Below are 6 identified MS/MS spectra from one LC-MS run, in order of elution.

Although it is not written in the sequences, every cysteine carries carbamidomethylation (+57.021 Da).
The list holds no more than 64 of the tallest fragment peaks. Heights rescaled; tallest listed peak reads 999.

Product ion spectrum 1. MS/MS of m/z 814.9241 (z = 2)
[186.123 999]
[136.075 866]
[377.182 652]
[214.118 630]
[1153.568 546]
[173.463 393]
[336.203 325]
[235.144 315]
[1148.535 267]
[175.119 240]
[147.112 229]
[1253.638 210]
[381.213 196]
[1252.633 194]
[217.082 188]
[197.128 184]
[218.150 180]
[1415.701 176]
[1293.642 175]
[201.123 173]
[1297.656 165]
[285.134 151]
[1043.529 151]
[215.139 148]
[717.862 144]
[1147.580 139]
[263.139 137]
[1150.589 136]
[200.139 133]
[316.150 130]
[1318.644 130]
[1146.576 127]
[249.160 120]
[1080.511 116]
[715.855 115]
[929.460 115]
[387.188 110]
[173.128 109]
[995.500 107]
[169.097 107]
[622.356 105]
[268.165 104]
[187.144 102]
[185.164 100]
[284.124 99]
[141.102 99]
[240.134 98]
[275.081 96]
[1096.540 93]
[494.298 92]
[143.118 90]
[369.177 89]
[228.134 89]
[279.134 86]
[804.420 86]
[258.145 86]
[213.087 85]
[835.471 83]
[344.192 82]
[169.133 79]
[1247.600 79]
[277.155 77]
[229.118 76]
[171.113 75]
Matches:
1. VVHFNDLTIETANR 0.90
Error: +1.1 ppm
Bonds covered: 5 of 13
Stretches of unproven order: N5-L7, T8-N13
Assignments:
[186.123 999] <?>
[136.075 866] <?>
[377.182 652] <?>
[214.118 630] <?>
[1153.568 546] <?>
[173.463 393] <?>
[336.203 325] <b3+>
[235.144 315] <?>
[1148.535 267] <?>
[175.119 240] <y1+>
[147.112 229] <?>
[1253.638 210] <?>
[381.213 196] <?>
[1252.633 194] <?>
[217.082 188] <?>
[197.128 184] <?>
[218.150 180] <?>
[1415.701 176] <?>
[1293.642 175] <y11+>
[201.123 173] <?>
[1297.656 165] <?>
[285.134 151] <?>
[1043.529 151] <?>
[215.139 148] <?>
[717.862 144] <?>
[1147.580 139] <y10+ isotope>
[263.139 137] <?>
[1150.589 136] <b10-H2O+>
[200.139 133] <?>
[316.150 130] <?>
[1318.644 130] <?>
[1146.576 127] <y10+>
[249.160 120] <?>
[1080.511 116] <?>
[715.855 115] <y12++>
[929.460 115] <?>
[387.188 110] <?>
[173.128 109] <?>
[995.500 107] <?>
[169.097 107] <?>
[622.356 105] <?>
[268.165 104] <?>
[187.144 102] <?>
[185.164 100] <?>
[284.124 99] <?>
[141.102 99] <?>
[240.134 98] <?>
[275.081 96] <?>
[1096.540 93] <?>
[494.298 92] <?>
[143.118 90] <?>
[369.177 89] <?>
[228.134 89] <?>
[279.134 86] <?>
[804.420 86] <y7+>
[258.145 86] <?>
[213.087 85] <?>
[835.471 83] <?>
[344.192 82] <?>
[169.133 79] <?>
[1247.600 79] <?>
[277.155 77] <?>
[229.118 76] <?>
[171.113 75] <?>

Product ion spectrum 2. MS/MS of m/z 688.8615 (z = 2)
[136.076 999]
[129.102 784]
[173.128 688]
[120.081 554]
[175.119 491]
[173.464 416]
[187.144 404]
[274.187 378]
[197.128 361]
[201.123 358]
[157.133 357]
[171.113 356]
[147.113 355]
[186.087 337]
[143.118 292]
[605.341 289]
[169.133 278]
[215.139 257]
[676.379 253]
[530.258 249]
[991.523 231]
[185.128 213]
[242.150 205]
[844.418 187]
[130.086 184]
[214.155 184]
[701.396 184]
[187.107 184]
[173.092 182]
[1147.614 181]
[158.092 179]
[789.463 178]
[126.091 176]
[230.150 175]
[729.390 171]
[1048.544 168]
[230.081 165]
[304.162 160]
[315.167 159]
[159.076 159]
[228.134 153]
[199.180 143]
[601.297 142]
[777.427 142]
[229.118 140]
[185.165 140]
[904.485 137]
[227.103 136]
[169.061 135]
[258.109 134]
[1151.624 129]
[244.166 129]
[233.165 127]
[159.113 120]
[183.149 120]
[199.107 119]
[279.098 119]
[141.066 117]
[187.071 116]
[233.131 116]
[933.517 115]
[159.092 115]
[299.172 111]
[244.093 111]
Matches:
1. SINASDLAPAYVR 0.99
Error: -0.8 ppm
Bonds covered: 9 of 12
Stretches of unproven order: S1-I2, P9-Y11
Assignments:
[136.076 999] <imm(Y)>
[129.102 784] <?>
[173.128 688] <a2+>
[120.081 554] <?>
[175.119 491] <y1+>
[173.464 416] <?>
[187.144 404] <?>
[274.187 378] <y2+>
[197.128 361] <?>
[201.123 358] <b2+>
[157.133 357] <?>
[171.113 356] <?>
[147.113 355] <?>
[186.087 337] <?>
[143.118 292] <?>
[605.341 289] <y5+>
[169.133 278] <?>
[215.139 257] <?>
[676.379 253] <y6+>
[530.258 249] <?>
[991.523 231] <y9+>
[185.128 213] <?>
[242.150 205] <?>
[844.418 187] <?>
[130.086 184] <?>
[214.155 184] <?>
[701.396 184] <?>
[187.107 184] <?>
[173.092 182] <?>
[1147.614 181] <?>
[158.092 179] <y1-NH3+>
[789.463 178] <y7+>
[126.091 176] <?>
[230.150 175] <?>
[729.390 171] <?>
[1048.544 168] <?>
[230.081 165] <?>
[304.162 160] <?>
[315.167 159] <b3+>
[159.076 159] <?>
[228.134 153] <?>
[199.180 143] <?>
[601.297 142] <?>
[777.427 142] <?>
[229.118 140] <?>
[185.165 140] <?>
[904.485 137] <y8+>
[227.103 136] <?>
[169.061 135] <?>
[258.109 134] <?>
[1151.624 129] <?>
[244.166 129] <?>
[233.165 127] <?>
[159.113 120] <?>
[183.149 120] <?>
[199.107 119] <?>
[279.098 119] <?>
[141.066 117] <?>
[187.071 116] <?>
[233.131 116] <?>
[933.517 115] <?>
[159.092 115] <?>
[299.172 111] <int INA>
[244.093 111] <?>
Probable co-eluting peptide: LGTGEAVAFDM(+15.99)IDKAPEER (3+), giving b2+ 171.113, y2+ 304.162, y4+ 530.258, y5+ 601.297, y6+ 729.390, y7+ 844.418

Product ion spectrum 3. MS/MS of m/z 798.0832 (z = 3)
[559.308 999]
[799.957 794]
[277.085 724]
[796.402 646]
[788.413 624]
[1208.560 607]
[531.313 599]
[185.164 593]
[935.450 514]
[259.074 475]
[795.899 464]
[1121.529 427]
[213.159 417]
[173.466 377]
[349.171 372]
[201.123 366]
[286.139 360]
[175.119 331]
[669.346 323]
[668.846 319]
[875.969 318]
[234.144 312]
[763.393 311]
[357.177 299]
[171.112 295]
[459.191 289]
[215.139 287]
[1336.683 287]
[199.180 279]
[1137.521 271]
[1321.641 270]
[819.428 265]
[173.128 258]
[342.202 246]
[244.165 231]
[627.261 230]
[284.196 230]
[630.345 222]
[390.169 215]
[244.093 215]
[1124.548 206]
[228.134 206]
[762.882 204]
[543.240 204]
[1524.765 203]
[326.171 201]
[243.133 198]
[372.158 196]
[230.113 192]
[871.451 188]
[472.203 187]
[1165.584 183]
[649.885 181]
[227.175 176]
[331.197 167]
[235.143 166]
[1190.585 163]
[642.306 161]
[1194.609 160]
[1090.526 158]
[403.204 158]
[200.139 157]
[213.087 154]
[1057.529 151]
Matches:
1. VADADAVLISTPEQQHSVPSSLK 0.90
Error: -0.2 ppm
Bonds covered: 10 of 22
Stretches of unproven order: V1-A2, S10-T11, P12-V18, P19-K23
Assignments:
[559.308 999] <?>
[799.957 794] <?>
[277.085 724] <?>
[796.402 646] <?>
[788.413 624] <?>
[1208.560 607] <?>
[531.313 599] <y5+>
[185.164 593] <?>
[935.450 514] <?>
[259.074 475] <?>
[795.899 464] <?>
[1121.529 427] <?>
[213.159 417] <?>
[173.466 377] <?>
[349.171 372] <?>
[201.123 366] <?>
[286.139 360] <b3+>
[175.119 331] <?>
[669.346 323] <y12++ isotope>
[668.846 319] <y12++>
[875.969 318] <y16++>
[234.144 312] <?>
[763.393 311] <?>
[357.177 299] <b4+>
[171.112 295] <b2+>
[459.191 289] <?>
[215.139 287] <?>
[1336.683 287] <y12+>
[199.180 279] <?>
[1137.521 271] <?>
[1321.641 270] <?>
[819.428 265] <y15++>
[173.128 258] <?>
[342.202 246] <?>
[244.165 231] <?>
[627.261 230] <?>
[284.196 230] <?>
[630.345 222] <?>
[390.169 215] <?>
[244.093 215] <?>
[1124.548 206] <?>
[228.134 206] <?>
[762.882 204] <y14++>
[543.240 204] <b6+>
[1524.765 203] <y14+>
[326.171 201] <?>
[243.133 198] <?>
[372.158 196] <?>
[230.113 192] <?>
[871.451 188] <?>
[472.203 187] <b5+>
[1165.584 183] <?>
[649.885 181] <?>
[227.175 176] <?>
[331.197 167] <?>
[235.143 166] <?>
[1190.585 163] <?>
[642.306 161] <b7+>
[1194.609 160] <?>
[1090.526 158] <?>
[403.204 158] <?>
[200.139 157] <?>
[213.087 154] <?>
[1057.529 151] <?>

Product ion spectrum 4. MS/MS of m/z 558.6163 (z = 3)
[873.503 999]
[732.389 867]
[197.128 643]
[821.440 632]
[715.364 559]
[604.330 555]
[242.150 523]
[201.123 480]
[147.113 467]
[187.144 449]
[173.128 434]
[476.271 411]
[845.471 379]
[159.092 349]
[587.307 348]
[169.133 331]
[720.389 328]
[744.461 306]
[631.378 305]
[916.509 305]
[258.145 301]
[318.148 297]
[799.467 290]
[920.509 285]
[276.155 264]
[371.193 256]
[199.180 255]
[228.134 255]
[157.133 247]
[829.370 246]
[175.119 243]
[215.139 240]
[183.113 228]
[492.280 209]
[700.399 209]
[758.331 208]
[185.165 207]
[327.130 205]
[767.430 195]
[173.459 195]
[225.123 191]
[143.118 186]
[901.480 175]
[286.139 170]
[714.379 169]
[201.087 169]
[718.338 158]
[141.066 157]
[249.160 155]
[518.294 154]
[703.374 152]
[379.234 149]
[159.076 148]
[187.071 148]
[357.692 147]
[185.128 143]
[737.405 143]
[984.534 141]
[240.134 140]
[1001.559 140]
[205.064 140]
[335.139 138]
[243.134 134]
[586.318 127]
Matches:
1. ADVQGSAEALQQSLEK 0.99
Error: +0.2 ppm
Bonds covered: 9 of 15
Stretches of unproven order: A1-D2, Q4-E8, S13-L14
Assignments:
[873.503 999] <?>
[732.389 867] <y6+>
[197.128 643] <?>
[821.440 632] <?>
[715.364 559] <y6-NH3+>
[604.330 555] <y5+>
[242.150 523] <?>
[201.123 480] <?>
[147.113 467] <y1+>
[187.144 449] <?>
[173.128 434] <?>
[476.271 411] <y4+>
[845.471 379] <y7+>
[159.092 349] <?>
[587.307 348] <y5-NH3+>
[169.133 331] <?>
[720.389 328] <?>
[744.461 306] <?>
[631.378 305] <?>
[916.509 305] <y8+>
[258.145 301] <a3+>
[318.148 297] <?>
[799.467 290] <?>
[920.509 285] <?>
[276.155 264] <y2+>
[371.193 256] <?>
[199.180 255] <?>
[228.134 255] <?>
[157.133 247] <?>
[829.370 246] <b9+>
[175.119 243] <?>
[215.139 240] <?>
[183.113 228] <?>
[492.280 209] <?>
[700.399 209] <?>
[758.331 208] <b8+>
[185.165 207] <?>
[327.130 205] <?>
[767.430 195] <?>
[173.459 195] <?>
[225.123 191] <?>
[143.118 186] <?>
[901.480 175] <?>
[286.139 170] <b3+>
[714.379 169] <y6-H2O+>
[201.087 169] <?>
[718.338 158] <?>
[141.066 157] <?>
[249.160 155] <?>
[518.294 154] <?>
[703.374 152] <?>
[379.234 149] <?>
[159.076 148] <a2+>
[187.071 148] <b2+>
[357.692 147] <y6-H2O++>
[185.128 143] <?>
[737.405 143] <?>
[984.534 141] <?>
[240.134 140] <?>
[1001.559 140] <?>
[205.064 140] <?>
[335.139 138] <?>
[243.134 134] <?>
[586.318 127] <y5-H2O+>

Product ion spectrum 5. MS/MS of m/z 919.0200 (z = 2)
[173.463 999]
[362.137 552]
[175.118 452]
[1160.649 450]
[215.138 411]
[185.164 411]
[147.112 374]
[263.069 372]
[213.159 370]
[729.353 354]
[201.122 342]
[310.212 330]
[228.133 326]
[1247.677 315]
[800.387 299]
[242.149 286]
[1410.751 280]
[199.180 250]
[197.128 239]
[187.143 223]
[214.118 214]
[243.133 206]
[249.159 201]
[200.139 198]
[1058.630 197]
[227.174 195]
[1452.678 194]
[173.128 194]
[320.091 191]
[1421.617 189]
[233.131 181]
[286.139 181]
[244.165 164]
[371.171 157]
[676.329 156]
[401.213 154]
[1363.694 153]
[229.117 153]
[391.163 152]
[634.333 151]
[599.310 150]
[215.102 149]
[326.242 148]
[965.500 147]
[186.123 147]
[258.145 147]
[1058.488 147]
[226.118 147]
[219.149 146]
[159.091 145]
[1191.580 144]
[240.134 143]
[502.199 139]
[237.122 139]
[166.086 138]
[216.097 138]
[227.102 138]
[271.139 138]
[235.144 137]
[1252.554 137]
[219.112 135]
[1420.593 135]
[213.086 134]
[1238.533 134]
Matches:
1. LTIVYSPLHGTGNIPVR 0.90
Error: -0.2 ppm
Bonds covered: 5 of 16
Stretches of unproven order: L1-T2, I3-V4, P7-V16
Assignments:
[173.463 999] <?>
[362.137 552] <?>
[175.118 452] <y1+>
[1160.649 450] <y11+>
[215.138 411] <b2+>
[185.164 411] <?>
[147.112 374] <?>
[263.069 372] <?>
[213.159 370] <?>
[729.353 354] <?>
[201.122 342] <?>
[310.212 330] <b3-H2O+>
[228.133 326] <?>
[1247.677 315] <y12+>
[800.387 299] <?>
[242.149 286] <?>
[1410.751 280] <y13+>
[199.180 250] <?>
[197.128 239] <b2-H2O+>
[187.143 223] <a2+>
[214.118 214] <?>
[243.133 206] <?>
[249.159 201] <?>
[200.139 198] <?>
[1058.630 197] <?>
[227.174 195] <?>
[1452.678 194] <?>
[173.128 194] <?>
[320.091 191] <?>
[1421.617 189] <?>
[233.131 181] <?>
[286.139 181] <?>
[244.165 164] <?>
[371.171 157] <?>
[676.329 156] <?>
[401.213 154] <?>
[1363.694 153] <?>
[229.117 153] <?>
[391.163 152] <?>
[634.333 151] <?>
[599.310 150] <?>
[215.102 149] <?>
[326.242 148] <?>
[965.500 147] <?>
[186.123 147] <?>
[258.145 147] <?>
[1058.488 147] <?>
[226.118 147] <?>
[219.149 146] <?>
[159.091 145] <?>
[1191.580 144] <?>
[240.134 143] <?>
[502.199 139] <?>
[237.122 139] <?>
[166.086 138] <?>
[216.097 138] <?>
[227.102 138] <?>
[271.139 138] <?>
[235.144 137] <?>
[1252.554 137] <?>
[219.112 135] <?>
[1420.593 135] <?>
[213.086 134] <?>
[1238.533 134] <?>

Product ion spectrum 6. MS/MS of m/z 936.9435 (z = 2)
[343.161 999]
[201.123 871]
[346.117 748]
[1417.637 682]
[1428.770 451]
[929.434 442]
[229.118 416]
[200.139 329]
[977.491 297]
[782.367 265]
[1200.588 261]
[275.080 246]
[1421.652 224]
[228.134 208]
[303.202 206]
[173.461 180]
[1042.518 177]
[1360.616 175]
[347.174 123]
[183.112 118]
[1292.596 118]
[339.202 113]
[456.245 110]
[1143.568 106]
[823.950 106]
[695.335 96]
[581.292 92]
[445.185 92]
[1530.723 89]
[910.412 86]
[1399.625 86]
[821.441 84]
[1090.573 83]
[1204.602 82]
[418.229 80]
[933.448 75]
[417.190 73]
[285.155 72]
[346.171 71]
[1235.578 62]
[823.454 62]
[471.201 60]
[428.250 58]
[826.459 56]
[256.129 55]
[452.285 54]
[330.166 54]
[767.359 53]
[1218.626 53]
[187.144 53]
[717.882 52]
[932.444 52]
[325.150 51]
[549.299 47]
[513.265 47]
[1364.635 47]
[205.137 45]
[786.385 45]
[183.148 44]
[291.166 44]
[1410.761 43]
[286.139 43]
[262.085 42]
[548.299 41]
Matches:
1. DINIGCGTIFSNYDGVK 0.99
Error: +0.0 ppm
Bonds covered: 13 of 16
Stretches of unproven order: D1-I2, G15-K17
Assignments:
[343.161 999] <b3+>
[201.123 871] <a2+>
[346.117 748] <?>
[1417.637 682] <y13+>
[1428.770 451] <?>
[929.434 442] <y8+>
[229.118 416] <b2+>
[200.139 329] <int IN-CO>
[977.491 297] <?>
[782.367 265] <y7+>
[1200.588 261] <y11+>
[275.080 246] <int GCG>
[1421.652 224] <?>
[228.134 208] <int IN>
[303.202 206] <y3+>
[173.461 180] <?>
[1042.518 177] <y9+>
[1360.616 175] <y12+>
[347.174 123] <?>
[183.112 118] <?>
[1292.596 118] <b12+>
[339.202 113] <?>
[456.245 110] <b4+>
[1143.568 106] <y10+>
[823.950 106] <?>
[695.335 96] <y6+>
[581.292 92] <y5+>
[445.185 92] <int NIGC>
[1530.723 89] <y14+>
[910.412 86] <?>
[1399.625 86] <y13-H2O+>
[821.441 84] <?>
[1090.573 83] <?>
[1204.602 82] <?>
[418.229 80] <y4+>
[933.448 75] <?>
[417.190 73] <?>
[285.155 72] <int NIG>
[346.171 71] <?>
[1235.578 62] <?>
[823.454 62] <?>
[471.201 60] <?>
[428.250 58] <a4+>
[826.459 56] <?>
[256.129 55] <?>
[452.285 54] <?>
[330.166 54] <?>
[767.359 53] <?>
[1218.626 53] <?>
[187.144 53] <?>
[717.882 52] <?>
[932.444 52] <?>
[325.150 51] <b3-H2O+>
[549.299 47] <?>
[513.265 47] <b5+>
[1364.635 47] <?>
[205.137 45] <?>
[786.385 45] <?>
[183.148 44] <?>
[291.166 44] <?>
[1410.761 43] <?>
[286.139 43] <?>
[262.085 42] <?>
[548.299 41] <?>

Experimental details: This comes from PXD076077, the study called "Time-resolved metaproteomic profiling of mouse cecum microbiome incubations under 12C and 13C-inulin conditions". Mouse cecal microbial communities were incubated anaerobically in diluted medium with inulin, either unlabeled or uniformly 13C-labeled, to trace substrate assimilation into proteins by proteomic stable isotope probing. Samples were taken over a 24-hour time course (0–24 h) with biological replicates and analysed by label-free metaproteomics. The protease here was trypsin. Fragmentation: HCD; instrument: Orbitrap Fusion.